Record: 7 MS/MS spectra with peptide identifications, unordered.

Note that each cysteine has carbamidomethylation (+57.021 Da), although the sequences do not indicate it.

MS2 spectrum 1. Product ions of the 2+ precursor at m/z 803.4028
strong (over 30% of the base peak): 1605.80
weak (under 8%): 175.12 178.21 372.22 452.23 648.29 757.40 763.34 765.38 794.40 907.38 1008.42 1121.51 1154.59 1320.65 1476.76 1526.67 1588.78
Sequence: ERGQLQEALENYR (prob. 90%)
Precursor error: +0.2 ppm; Matched intensity: 80%
What each peak is: prec (1605.80), prec-H2O++ (794.40), y1 (175.12), y12 (1476.76), b10 (1154.59), y11 (1320.65), y3 (452.23), y6 (765.38)

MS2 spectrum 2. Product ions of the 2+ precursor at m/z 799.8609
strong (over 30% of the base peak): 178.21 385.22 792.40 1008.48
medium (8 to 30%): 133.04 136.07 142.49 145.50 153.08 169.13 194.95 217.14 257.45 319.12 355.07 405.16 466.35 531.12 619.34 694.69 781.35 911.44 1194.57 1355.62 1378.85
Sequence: LMCWDTPYFTHK (prob. 90%)
Precursor error: +0.9 ppm; Matched intensity: 33%
What each peak is: y6 (792.40), y8 (1008.48), y3 (385.22), Imm-C(cam) (133.04), a2 (217.14), b3 (405.16), Imm-Y (136.07)

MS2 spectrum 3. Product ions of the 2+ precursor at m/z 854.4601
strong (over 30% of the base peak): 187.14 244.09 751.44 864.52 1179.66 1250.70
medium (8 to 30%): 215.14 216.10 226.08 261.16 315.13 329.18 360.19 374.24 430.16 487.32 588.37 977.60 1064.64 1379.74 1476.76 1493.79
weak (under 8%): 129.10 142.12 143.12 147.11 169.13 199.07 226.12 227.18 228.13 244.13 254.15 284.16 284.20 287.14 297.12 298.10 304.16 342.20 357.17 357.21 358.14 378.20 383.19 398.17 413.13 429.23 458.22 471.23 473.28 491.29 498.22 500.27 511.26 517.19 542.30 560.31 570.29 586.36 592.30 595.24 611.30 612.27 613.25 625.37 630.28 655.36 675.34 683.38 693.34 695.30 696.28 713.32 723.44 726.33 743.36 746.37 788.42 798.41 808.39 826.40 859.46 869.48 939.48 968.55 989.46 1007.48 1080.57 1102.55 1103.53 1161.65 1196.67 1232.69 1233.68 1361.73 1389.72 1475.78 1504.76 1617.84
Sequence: TINEADSLLYTLLNK (prob. 99%)
Precursor error: -2.0 ppm; Matched intensity: 79%; Protein match: Nuclear receptor-binding factor 2-like (LOC113497983, A0A7E5VZW8); Taxon: Trichoplusia ni
What each peak is: a2 (187.14), y10 (1179.66), y11 (1250.70), y6 (751.44), y7 (864.52), internal NE (244.09), y5 (588.37), b2 (215.14), y9 (1064.64), y13 (1493.79), y2 (261.16), y3 (374.24), y8 (977.60), y4 (487.32), b3 (329.18), internal NE-CO (216.10), internal NEA (315.13), internal NE-H2O (226.08), y12 (1379.74), y13-NH3 (1476.76), internal LYT-H2O (360.19), internal NEAD (430.16), b4 (458.22), internal DSLL (429.23), y1-H2O (129.10), internal IN (228.13), internal LLYT (491.29), internal LYT (378.20), y12-H2O (1361.73), internal NEA-H2O (297.12), y2-NH3 (244.13), y1 (147.11), y3-NH3 (357.21), y11-NH3 (1233.68), b8-H2O (826.40), y10-H2O (1161.65), y11-H2O (1232.69), internal LL (227.18), b9-H2O (939.48), b10-NH3 (1103.53), y13-H2O (1475.78)

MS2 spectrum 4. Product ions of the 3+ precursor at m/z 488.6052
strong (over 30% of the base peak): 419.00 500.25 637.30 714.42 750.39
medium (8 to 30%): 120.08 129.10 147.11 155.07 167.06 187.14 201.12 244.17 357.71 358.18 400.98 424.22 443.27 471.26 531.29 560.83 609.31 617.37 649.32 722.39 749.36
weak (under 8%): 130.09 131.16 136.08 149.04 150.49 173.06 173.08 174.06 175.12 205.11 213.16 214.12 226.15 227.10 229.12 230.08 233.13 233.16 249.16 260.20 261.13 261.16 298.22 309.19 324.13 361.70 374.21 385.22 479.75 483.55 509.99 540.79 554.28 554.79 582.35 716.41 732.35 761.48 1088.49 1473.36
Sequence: RLDDHLPPYIPK (prob. 99%)
Precursor error: +0.4 ppm; Matched intensity: 57%; Protein match: 28S ribosomal protein S30, mitochondrial (LOC113503435, A0A7E5WKH0); Taxon: Trichoplusia ni
What each peak is: b5 (637.30), y6 (714.42), b4 (500.25), b6 (750.39), a5 (609.31), internal LPPY (471.26), y2 (244.17), y6++ (357.71), a6 (722.39), internal PPY (358.18), y1 (147.11), y5 (617.37), y1-H2O (129.10), y9-H2O++ (531.29), b7++ (424.22), b9++ (554.28), Imm-Y (136.08), b3 (385.22), y2-H2O (226.15), internal PYI (374.21), y5++ (309.19), y1-NH3 (130.09)

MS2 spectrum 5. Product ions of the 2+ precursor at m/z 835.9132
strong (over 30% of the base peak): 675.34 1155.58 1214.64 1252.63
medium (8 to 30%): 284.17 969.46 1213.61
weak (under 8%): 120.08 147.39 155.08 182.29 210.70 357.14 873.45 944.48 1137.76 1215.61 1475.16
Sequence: FSSPPPNAAEFEIHK (prob. 90%)
Precursor error: +1.1 ppm; Matched intensity: 63%
What each peak is: y11 (1252.63), y12++ (675.34), y10 (1155.58), y2 (284.17), Imm-F (120.08), y8 (944.48), y7 (873.45)

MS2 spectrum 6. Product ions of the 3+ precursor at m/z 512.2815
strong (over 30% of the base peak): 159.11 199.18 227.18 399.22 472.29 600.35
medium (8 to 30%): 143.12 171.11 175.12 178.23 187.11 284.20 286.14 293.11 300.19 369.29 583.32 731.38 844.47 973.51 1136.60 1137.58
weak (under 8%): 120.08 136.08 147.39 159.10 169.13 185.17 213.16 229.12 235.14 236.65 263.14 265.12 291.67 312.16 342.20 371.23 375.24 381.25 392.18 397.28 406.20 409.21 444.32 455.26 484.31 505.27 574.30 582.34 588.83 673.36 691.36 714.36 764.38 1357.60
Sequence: SVIVYELMQPTVR (prob. 99%)
Precursor error: +0.1 ppm; Matched intensity: 54%
What each peak is: y4 (472.29), a2 (159.11), y5 (600.35), y6 (731.38), y7 (844.47), b2 (187.11), y8 (973.51), y9 (1136.60), y5-NH3 (583.32), b3 (300.19), internal YE (293.11), y1 (175.12), internal VI (213.16), internal VI-CO (185.17), b6-H2O (673.36), internal IVYE (505.27), internal YEL (406.20), internal VY (263.14), internal VY-CO (235.14), y4++ (236.65), Imm-Y (136.08), internal YE-CO (265.12), internal VYE (392.18), b6 (691.36), y3 (375.24), y6-NH3 (714.36), y5-H2O (582.34), y5-H2O++ (291.67), b4-H2O (381.25), y4-NH3 (455.26)

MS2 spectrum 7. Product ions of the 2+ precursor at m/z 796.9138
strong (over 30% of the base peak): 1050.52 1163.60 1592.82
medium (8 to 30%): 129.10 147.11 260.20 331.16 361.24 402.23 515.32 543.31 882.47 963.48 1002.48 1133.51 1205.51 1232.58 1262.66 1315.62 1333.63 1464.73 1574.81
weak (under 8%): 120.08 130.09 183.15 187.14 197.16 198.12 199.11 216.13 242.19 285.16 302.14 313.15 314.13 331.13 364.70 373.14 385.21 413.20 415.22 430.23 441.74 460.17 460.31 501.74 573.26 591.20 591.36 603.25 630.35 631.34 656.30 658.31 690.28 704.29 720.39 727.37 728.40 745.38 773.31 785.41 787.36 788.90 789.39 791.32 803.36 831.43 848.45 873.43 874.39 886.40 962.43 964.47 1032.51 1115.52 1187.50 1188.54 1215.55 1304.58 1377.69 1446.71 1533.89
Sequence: KSDVLSDQEMVTLK (prob. 99%)
Precursor error: +0.2 ppm; Matched intensity: 82%; Protein match: Nucleolar MIF4G domain-containing protein 1 homolog (LOC113497782, A0A7E5VY79); Taxon: Trichoplusia ni
What each peak is: prec (1592.82), y9 (1050.52), y10 (1163.60), y1-H2O (129.10), b9 (1002.48), y13 (1464.73), b10 (1133.51), y3 (361.24), b12 (1333.63), a5 (515.32), b11 (1232.58), y1 (147.11), b3 (331.16), b12-H2O (1315.62), y2 (260.20), a4 (402.23), b5 (543.31), y11 (1262.66), y8 (963.48), y7 (848.45), y4 (460.31), b4 (430.23), b7 (745.38), y12 (1377.69), y5 (591.36), b13 (1446.71), internal SDV (302.14), y6 (720.39), b2 (216.13), internal SDQE (460.17), b8 (873.43), y1-NH3 (130.09), b3-H2O (313.15), b6 (630.35), b2-H2O (198.12), b9++ (501.74), b2-NH3 (199.11), y7-NH3 (831.43), b3-NH3 (314.13), y2-H2O (242.19), b11-NH3 (1215.55), y9-H2O (1032.51), b12-H2O++ (658.31), b7-H2O (727.37), internal DQE (373.14), internal SDVL (415.22), internal SDQ (331.13), b4-NH3 (413.20)

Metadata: Species listed for the study: Spodoptera frugiperda and Trichoplusia ni. Digestion of the proteins employed trypsin. Peaks come from MaxQuant's processed lists, in which most multiply charged fragments are given as 1+.